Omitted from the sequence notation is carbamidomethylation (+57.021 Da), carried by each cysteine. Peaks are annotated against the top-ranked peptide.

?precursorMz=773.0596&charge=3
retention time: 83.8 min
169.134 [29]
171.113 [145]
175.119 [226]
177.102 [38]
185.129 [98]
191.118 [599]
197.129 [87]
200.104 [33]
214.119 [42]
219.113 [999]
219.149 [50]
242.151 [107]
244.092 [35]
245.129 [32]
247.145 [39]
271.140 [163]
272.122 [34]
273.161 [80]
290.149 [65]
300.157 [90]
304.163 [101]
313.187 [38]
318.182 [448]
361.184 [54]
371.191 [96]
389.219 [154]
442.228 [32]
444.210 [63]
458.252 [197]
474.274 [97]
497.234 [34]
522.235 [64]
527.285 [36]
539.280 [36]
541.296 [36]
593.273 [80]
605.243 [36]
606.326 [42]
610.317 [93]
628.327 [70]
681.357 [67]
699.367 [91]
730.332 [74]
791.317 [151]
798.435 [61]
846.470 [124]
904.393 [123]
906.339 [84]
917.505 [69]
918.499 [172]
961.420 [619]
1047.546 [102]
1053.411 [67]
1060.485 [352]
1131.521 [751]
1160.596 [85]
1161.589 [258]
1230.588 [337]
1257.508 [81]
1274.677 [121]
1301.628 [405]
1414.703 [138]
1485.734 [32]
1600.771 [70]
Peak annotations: 171.113 VA internal; 175.119 y1; 185.129 AL internal; 191.118 a2; 219.113 b2; 219.149 FV-28 internal; 242.151 VAA internal; 247.145 FV internal; 290.149 y2; 300.157 DAL internal; 318.182 b3; 371.191 DALA internal; 389.219 b4; 522.235 y4; 593.273 y5; 730.332 y6; 904.393 y8; 961.420 y9; 1060.485 y10; 1131.521 y11; 1230.588 y12; 1301.628 y13; 1414.703 y14; 1600.771 y16
Call: AFVAATGVDALAVAVGSSHAMTDR (99%)
Chemical formula: C99H161N29O33S
Error: +1.6 ppm
Cleavages seen: 16 of 23
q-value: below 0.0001
Neutral mass: 2316.157 Da
Order not fixed by the main ion series: A1-F2, A5-V8, D9-A10, M21-T22

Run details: The sample originates from Microbacterium sp. Sample conditions: strain: HG3. The proteins were cleaved with trypsin. Mass spectrometer used: Q Exactive HF.